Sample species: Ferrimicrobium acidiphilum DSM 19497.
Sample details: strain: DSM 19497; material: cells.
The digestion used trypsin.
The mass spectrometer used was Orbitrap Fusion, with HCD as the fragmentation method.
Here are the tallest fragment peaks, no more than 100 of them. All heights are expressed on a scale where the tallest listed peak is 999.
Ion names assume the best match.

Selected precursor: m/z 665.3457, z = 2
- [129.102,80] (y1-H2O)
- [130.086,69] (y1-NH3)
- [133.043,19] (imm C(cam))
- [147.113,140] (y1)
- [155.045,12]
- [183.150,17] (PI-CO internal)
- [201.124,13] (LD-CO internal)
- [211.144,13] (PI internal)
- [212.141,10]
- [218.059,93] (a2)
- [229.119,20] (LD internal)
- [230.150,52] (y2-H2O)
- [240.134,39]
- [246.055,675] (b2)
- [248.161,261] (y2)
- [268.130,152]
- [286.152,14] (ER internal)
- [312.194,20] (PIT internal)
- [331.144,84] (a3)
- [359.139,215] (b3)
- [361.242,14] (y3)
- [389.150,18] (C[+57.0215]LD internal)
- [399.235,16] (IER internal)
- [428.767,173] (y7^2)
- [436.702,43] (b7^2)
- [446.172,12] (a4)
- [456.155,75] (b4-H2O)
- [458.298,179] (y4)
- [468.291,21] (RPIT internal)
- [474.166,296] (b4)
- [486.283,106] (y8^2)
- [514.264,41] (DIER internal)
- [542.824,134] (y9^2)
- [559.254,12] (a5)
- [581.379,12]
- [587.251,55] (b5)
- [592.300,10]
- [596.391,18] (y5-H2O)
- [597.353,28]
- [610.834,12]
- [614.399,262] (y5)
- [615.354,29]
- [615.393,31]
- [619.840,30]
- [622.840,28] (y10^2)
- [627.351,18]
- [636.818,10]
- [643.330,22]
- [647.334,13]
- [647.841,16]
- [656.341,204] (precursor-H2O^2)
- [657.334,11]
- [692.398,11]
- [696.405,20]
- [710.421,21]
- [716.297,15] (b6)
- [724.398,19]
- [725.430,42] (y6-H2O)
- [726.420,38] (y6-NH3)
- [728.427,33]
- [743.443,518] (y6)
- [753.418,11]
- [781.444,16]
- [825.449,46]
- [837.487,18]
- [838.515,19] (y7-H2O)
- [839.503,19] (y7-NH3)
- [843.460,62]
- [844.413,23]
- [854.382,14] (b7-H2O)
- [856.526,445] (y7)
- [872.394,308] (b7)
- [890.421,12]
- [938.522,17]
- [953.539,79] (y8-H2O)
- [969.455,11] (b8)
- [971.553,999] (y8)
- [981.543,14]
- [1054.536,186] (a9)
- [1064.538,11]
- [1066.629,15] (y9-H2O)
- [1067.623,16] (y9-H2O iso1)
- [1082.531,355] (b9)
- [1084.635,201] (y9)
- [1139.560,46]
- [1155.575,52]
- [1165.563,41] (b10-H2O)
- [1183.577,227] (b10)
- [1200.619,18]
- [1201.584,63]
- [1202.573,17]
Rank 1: [+27.9949]-GC[+57.0215]LDIERPITK [high]
Molecular formula: C56H96N16O19S | Calculated mass: 1328.6758 Da | Precursor error: +0.8 ppm | Matched intensity: 88% | Source protein: Phage tail sheath protein (FEAC_28460, A0A0D8FR14) | Protein positions: 367-377 | Species: Ferrimicrobium acidiphilum | Precursor neutral mass: 1328.677 Da